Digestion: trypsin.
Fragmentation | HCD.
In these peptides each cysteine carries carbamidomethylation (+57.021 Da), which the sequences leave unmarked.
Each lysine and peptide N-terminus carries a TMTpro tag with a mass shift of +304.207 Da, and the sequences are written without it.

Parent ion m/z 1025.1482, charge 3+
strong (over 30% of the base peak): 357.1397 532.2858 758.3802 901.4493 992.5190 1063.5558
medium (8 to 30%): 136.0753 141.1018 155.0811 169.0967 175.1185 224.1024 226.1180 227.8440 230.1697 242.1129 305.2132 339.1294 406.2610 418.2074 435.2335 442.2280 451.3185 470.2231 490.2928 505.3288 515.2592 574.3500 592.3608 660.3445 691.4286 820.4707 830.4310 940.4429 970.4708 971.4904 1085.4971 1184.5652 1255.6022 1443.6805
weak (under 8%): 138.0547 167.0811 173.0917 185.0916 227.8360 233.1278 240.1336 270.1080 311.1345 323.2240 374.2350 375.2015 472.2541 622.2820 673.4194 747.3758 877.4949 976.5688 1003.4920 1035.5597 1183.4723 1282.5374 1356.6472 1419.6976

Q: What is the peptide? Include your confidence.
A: TVSVEGDAPGSDLSTAVDS(+79.97)PGSQPPYR
ID confidence: high, 99%
Other candidates: none in contention

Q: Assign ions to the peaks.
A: imm. Y at 136.0753, int(AP-CO) at 141.1018, int(PG) at 155.0811, int(AP) at 169.0967, int(TA) at 173.0917, y(1) at 175.1185, int(PGS-H2O) at 224.1024, int(QP) at 226.1180, int(PGS) at 242.1129, tag ion at 305.2132, int(PGSD) at 357.1397, b(1) at 406.2610, y(3)-NH3 at 418.2074, y(3) at 435.2335, y(8)-H2O^2 at 442.2280, int(PGSDL) at 470.2231, b(2) at 505.3288, y(4)-NH3 at 515.2592, y(4) at 532.2858, b(3)-H2O at 574.3500, b(3) at 592.3608, y(5) at 660.3445, b(4)-H2O at 673.4194, b(4) at 691.4286, y(6) at 747.3758, b(5) at 820.4707, b(6) at 877.4949, y(8) at 901.4493, y(9)-H3PO4 at 970.4708, b(7) at 992.5190, a(8) at 1035.5597, b(8) at 1063.5558, y(10)-H3PO4 at 1085.4971, y(10) at 1183.4723, y(11)-H3PO4 at 1184.5652, y(12)-H3PO4 at 1255.6022, y(11) at 1282.5374, y(13)-H3PO4 at 1356.6472, b(12) at 1419.6976, y(14)-H3PO4 at 1443.6805

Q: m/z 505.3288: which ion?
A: Peak m/z 505.3288 -> b(2): the first 2 residues (TV), charge 1+.

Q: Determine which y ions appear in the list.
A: y1, y3, y4, y5, y6, y8, y10 and y11.

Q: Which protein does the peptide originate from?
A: IQ motif and SEC7 domain-containing protein 2 (IQSEC2, Q5JU85), residues 244 to 270.

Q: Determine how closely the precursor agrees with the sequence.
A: We calculate m/z 1025.1489, so the error is -0.7 ppm.